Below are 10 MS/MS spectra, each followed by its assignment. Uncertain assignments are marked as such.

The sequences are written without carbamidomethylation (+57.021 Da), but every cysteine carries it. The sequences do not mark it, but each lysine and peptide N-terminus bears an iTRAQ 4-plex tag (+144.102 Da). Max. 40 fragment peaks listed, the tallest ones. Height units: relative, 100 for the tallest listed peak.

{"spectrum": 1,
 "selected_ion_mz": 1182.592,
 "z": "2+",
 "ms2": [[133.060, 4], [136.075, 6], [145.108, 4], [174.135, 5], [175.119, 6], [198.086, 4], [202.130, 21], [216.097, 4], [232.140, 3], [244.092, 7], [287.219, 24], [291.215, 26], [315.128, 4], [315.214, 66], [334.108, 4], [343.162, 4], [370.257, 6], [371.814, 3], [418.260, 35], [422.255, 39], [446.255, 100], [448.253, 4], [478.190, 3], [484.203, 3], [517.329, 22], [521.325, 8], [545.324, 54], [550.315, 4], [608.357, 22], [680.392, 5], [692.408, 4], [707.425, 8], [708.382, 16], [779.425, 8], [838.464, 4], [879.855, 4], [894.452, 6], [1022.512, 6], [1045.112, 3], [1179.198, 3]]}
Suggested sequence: GLMVYAN(deam)QVASDMMVSVMK with an M+1 precursor [probable]
Cleavages seen: 14 of 18
Interpreted peaks:
* 291.215 = y1
* 422.255 = y2
* 521.325 = y3
* 608.357 = y4
* 707.425 = y5
* 838.464 = y6
* 202.130 = b1
* 315.214 = b2
* 446.255 = b3
* 545.324 = b4
* 708.382 = b5
* 779.425 = b6
* 894.452 = b7
* 1022.512 = b8
* 174.135 = a1
* 287.219 = a2
* 418.260 = a3
* 517.329 = a4
* 680.392 = a5
* 216.097 = internal N(deam)Q-CO
* 244.092 = internal N(deam)Q
* 315.128 = internal AN(deam)Q
* 334.108 = internal SDM
* 343.162 = internal N(deam)QV
* 478.190 = internal YAN(deam)Q
* 136.075 = immonium Y
* 145.108 = cleaved tag

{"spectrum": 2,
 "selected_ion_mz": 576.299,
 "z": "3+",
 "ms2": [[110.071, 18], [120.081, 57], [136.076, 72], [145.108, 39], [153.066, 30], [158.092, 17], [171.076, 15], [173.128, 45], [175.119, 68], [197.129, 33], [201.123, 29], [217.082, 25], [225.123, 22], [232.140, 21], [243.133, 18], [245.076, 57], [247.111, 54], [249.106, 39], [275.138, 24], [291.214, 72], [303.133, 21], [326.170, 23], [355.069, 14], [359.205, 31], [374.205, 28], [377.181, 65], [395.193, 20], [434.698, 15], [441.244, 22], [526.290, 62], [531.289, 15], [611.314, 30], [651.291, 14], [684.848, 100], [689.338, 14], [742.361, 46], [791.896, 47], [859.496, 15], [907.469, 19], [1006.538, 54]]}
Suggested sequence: VDFPQDQLATLTGR plus a sodium ion in place of a proton (+21.982 Da), site not determined [possible]
Interpreted peaks:
* 175.119 = y1
* 232.140 = y2
* 859.496 = y8
* 611.314 = y11²⁺
* 684.848 = y12²⁺
* 742.361 = y13²⁺
* 359.205 = b2
* 158.092 = y1-NH3
* 120.081 = immonium F
* 145.108 = cleaved tag

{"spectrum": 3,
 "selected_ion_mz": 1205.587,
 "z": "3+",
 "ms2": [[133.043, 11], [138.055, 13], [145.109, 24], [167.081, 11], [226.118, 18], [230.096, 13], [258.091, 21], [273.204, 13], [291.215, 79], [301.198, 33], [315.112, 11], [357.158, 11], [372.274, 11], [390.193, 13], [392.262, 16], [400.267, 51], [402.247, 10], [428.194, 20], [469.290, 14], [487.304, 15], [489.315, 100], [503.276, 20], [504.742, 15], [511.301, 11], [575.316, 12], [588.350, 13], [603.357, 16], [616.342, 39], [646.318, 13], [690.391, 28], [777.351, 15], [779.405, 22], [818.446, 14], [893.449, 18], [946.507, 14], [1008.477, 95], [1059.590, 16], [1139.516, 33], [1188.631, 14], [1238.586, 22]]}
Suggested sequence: GVVSEYNDMVTELCSGPCVAIEIQQSNPTK with an M+1 precursor [confident]
Cleavages seen: 18 of 29
Interpreted peaks:
* 291.215 = y1
* 392.262 = y2
* 489.315 = y3
* 603.357 = y4
* 690.391 = y5
* 818.446 = y6
* 946.507 = y7
* 1059.590 = y8
* 1188.631 = y9
* 301.198 = b2
* 400.267 = b3
* 487.304 = b4
* 616.342 = b5
* 779.405 = b6
* 893.449 = b7
* 1008.477 = b8
* 1139.516 = b9
* 1238.586 = b10
* 469.290 = b4-H2O
* 273.204 = a2
* 372.274 = a3
* 588.350 = a5
* 230.096 = internal PC-CO
* 258.091 = internal PC
* 315.112 = internal GPC
* 357.158 = internal PCV
* 428.194 = internal PCVA
* 133.043 = immonium C(cam)
* 145.109 = cleaved tag

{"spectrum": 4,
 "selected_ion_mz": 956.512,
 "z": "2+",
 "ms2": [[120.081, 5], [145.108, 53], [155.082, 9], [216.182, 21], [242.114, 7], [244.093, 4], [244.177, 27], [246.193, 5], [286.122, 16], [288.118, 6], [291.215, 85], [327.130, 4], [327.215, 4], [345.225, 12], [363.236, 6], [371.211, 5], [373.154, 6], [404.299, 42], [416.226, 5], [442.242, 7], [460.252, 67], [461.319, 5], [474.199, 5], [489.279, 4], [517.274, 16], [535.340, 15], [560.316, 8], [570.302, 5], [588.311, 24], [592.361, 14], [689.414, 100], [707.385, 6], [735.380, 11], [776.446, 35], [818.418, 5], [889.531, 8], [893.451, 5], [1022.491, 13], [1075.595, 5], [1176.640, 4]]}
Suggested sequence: VTN(deam)GAFTGEISPGMIK with an M+1 precursor [probable]
Cleavages seen: 15 of 15
Interpreted peaks:
* 291.215 = y1
* 404.299 = y2
* 535.340 = y3
* 592.361 = y4
* 689.414 = y5
* 776.446 = y6
* 889.531 = y7
* 1075.595 = y9
* 1176.640 = y10
* 244.177 = b1
* 345.225 = b2
* 460.252 = b3
* 517.274 = b4
* 588.311 = b5
* 735.380 = b6
* 893.451 = b8
* 1022.491 = b9
* 327.215 = b2-H2O
* 442.242 = b3-H2O
* 570.302 = b5-H2O
* 818.418 = b7-H2O
* 216.182 = a1
* 489.279 = a4
* 560.316 = a5
* 707.385 = a6
* 155.082 = internal PG
* 242.114 = internal SPG
* 244.093 = internal N(deam)GA
* 286.122 = internal PGM
* 288.118 = internal TGE
* 373.154 = internal SPGM
* 120.081 = immonium F
* 145.108 = cleaved tag

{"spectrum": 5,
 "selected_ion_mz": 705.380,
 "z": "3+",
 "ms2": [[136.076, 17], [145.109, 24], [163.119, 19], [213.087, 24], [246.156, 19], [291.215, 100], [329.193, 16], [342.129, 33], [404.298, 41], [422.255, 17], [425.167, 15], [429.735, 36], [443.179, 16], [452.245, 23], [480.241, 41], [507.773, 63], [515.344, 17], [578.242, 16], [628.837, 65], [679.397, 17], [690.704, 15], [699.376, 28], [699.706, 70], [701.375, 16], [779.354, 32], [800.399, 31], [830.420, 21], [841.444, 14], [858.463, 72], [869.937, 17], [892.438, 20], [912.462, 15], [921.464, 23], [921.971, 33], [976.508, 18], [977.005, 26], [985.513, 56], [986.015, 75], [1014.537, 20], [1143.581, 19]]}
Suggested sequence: TIRPMDIEAIEASVMK with a sodium ion in place of a proton (+21.982 Da); the site is not settled [probable]
Interpreted peaks:
* 291.215 = y1
* 422.255 = y2
* 679.397 = y5
* 830.420 = y6
* 1014.537 = y8
* 507.773 = y8²⁺
* 1143.581 = y9
* 628.837 = y10²⁺
* 800.399 = y13²⁺
* 246.156 = b1
* 515.344 = b3
* 858.463 = b6
* 429.735 = b6²⁺
* 912.462 = b15²⁺
* 869.937 = y14-NH3²⁺
* 841.444 = b6-NH3
* 699.376 = precursor-H2O³⁺
* 699.706 = precursor-NH3³⁺
* 145.109 = cleaved tag

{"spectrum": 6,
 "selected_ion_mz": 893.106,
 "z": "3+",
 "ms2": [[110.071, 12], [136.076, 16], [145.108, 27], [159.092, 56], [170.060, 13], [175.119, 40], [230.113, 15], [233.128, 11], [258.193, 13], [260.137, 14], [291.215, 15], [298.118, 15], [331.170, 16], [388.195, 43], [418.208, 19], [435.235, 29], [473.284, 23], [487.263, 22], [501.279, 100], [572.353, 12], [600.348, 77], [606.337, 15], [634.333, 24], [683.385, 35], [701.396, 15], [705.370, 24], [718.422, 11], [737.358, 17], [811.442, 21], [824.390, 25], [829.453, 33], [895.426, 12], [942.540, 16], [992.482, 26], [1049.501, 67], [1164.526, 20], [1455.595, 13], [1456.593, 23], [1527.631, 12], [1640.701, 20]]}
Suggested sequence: DQLVTQLQWQEN(deam)GPASSNTPYR [probable]
Cleavages seen: 15 of 21
Interpreted peaks:
* 175.119 = y1
* 435.235 = y3
* 737.358 = y6
* 824.390 = y7
* 895.426 = y8
* 992.482 = y9
* 1049.501 = y10
* 1164.526 = y11
* 260.137 = b1
* 388.195 = b2
* 501.279 = b3
* 600.348 = b4
* 701.396 = b5
* 829.453 = b6
* 942.540 = b7
* 418.208 = y3-NH3
* 683.385 = b5-H2O
* 811.442 = b6-H2O
* 473.284 = a3
* 572.353 = a4
* 230.113 = internal TQ
* 136.076 = immonium Y
* 159.092 = immonium W
* 145.108 = cleaved tag

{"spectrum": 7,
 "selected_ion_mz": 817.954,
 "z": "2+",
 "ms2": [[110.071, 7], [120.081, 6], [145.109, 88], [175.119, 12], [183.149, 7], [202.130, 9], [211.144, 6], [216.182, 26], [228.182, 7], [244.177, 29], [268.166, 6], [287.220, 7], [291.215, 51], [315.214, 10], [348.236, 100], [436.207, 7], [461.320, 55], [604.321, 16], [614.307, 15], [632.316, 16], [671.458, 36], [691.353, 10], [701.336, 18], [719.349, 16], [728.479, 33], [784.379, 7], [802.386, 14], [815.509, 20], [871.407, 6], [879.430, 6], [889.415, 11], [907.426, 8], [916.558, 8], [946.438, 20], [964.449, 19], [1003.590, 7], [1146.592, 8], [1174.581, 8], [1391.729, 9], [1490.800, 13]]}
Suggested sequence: VFD(-h2o)GSSTSGPLLGK [possible]; or VFDGS(-h2o)STSGPLLGK [possible]
The site of the modification is ambiguous.
Interpreted peaks (top candidate):
* 291.215 = y1
* 348.236 = y2
* 461.320 = y3
* 671.458 = y5
* 728.479 = y6
* 815.509 = y7
* 916.558 = y8
* 1003.590 = y9
* 1391.729 = y13
* 244.177 = b1
* 632.316 = b5
* 719.349 = b6
* 907.426 = b8
* 964.449 = b9
* 1174.581 = b11
* 614.307 = b5-H2O
* 701.336 = b6-H2O
* 802.386 = b7-H2O
* 889.415 = b8-H2O
* 946.438 = b9-H2O
* 216.182 = a1
* 604.321 = a5
* 691.353 = a6
* 879.430 = a8
* 1146.592 = a11
* 183.149 = internal PL-CO
* 211.144 = internal PL
* 268.166 = internal GPL
* 120.081 = immonium F
* 145.109 = cleaved tag

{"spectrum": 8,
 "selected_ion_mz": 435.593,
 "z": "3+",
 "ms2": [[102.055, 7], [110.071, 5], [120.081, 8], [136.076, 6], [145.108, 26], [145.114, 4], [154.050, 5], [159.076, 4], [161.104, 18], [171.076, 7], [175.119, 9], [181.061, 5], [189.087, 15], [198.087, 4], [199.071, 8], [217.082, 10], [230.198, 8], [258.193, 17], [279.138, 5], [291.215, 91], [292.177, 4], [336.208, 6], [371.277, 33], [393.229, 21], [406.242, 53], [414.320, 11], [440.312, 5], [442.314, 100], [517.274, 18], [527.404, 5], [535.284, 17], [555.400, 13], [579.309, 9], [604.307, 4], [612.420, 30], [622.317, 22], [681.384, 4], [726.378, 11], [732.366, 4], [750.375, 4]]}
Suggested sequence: ILAIGASEDK [confident]
Cleavages seen: 9 of 9
Interpreted peaks:
* 291.215 = y1
* 406.242 = y2
* 535.284 = y3
* 622.317 = y4
* 750.375 = y6
* 258.193 = b1
* 371.277 = b2
* 442.314 = b3
* 555.400 = b4
* 612.420 = b5
* 517.274 = y3-H2O
* 604.307 = y4-H2O
* 732.366 = y6-H2O
* 230.198 = a1
* 414.320 = a3
* 527.404 = a4
* 159.076 = internal AS
* 189.087 = internal SE-CO
* 199.071 = internal SE-H2O
* 217.082 = internal SE
* 102.055 = immonium E
* 145.108 = cleaved tag

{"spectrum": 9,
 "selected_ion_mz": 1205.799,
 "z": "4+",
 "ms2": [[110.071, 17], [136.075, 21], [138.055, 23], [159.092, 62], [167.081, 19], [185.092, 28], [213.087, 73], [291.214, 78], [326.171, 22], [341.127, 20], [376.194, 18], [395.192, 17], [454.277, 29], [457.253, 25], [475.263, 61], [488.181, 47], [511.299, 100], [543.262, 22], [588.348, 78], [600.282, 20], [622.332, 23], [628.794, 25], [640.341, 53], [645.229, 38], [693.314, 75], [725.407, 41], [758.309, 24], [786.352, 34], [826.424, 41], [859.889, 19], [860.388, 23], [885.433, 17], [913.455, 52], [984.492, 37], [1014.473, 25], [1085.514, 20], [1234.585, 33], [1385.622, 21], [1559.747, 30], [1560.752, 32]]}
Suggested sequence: GSSVIHCEANGEWFPSIPTCEPN(deam)GCTNIPDISYASWEGYK with an M+1 precursor [possible]; or GSSVIHCEANGEWFPSIPTCEPNGCTNIPDISYASWEGYK with an M+2 precursor [possible]; or GSSVIHCEANGEWFPSIPTCEPNGCTN(deam)IPDISYASWEGYK with an M+1 precursor [unlikely]
Deamidation and a 13C precursor both add about 1 Da.
Interpreted peaks (top candidate):
* 291.214 = y1
* 454.277 = y2
* 511.299 = y3
* 640.341 = y4
* 826.424 = y5
* 913.455 = y6
* 984.492 = y7
* 1234.585 = y9
* 1559.747 = y12
* 376.194 = b3
* 475.263 = b4
* 588.348 = b5
* 725.407 = b6
* 885.433 = b7
* 1014.473 = b8
* 1085.514 = b9
* 543.262 = b9²⁺
* 600.282 = b10²⁺
* 628.794 = b11²⁺
* 1385.622 = b12
* 693.314 = b12²⁺
* 786.352 = b13²⁺
* 859.889 = b14²⁺
* 622.332 = y4-H2O
* 457.253 = b4-H2O
* 167.081 = internal PS-H2O
* 185.092 = internal PS
* 213.087 = internal PN(deam)
* 326.171 = internal IPD
* 488.181 = internal PTCE
* 645.229 = internal PN(deam)GCTN
* 110.071 = immonium H
* 136.075 = immonium Y
* 159.092 = immonium W
* 860.388 = b14²⁺ 13C
* 1560.752 = y12 13C

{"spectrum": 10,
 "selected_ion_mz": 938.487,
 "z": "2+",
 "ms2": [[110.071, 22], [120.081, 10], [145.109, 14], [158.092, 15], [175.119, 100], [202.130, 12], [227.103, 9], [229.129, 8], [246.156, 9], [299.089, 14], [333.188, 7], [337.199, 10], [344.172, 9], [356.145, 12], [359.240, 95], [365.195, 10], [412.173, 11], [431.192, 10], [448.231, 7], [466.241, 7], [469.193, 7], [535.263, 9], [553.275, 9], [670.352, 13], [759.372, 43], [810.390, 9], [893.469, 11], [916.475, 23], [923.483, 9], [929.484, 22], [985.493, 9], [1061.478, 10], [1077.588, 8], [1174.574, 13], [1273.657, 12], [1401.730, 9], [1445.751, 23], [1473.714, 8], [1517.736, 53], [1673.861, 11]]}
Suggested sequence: GYTSWAIGLSVTDLAR, carrying a sodium ion in place of a proton (+21.982 Da) at an undetermined site [probable]
Interpreted peaks:
* 175.119 = y1
* 246.156 = y2
* 359.240 = y3
* 202.130 = b1
* 365.195 = b2
* 466.241 = b3
* 553.275 = b4
* 810.390 = b6
* 1517.736 = b13
* 158.092 = y1-NH3
* 229.129 = y2-NH3
* 448.231 = b3-H2O
* 535.263 = b4-H2O
* 337.199 = a2
* 929.484 = precursor-H2O²⁺
* 145.109 = cleaved tag

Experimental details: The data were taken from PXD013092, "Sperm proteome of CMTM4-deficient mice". The sample originates from Mus musculus. Enzyme: trypsin. Instrument used: Q Exactive.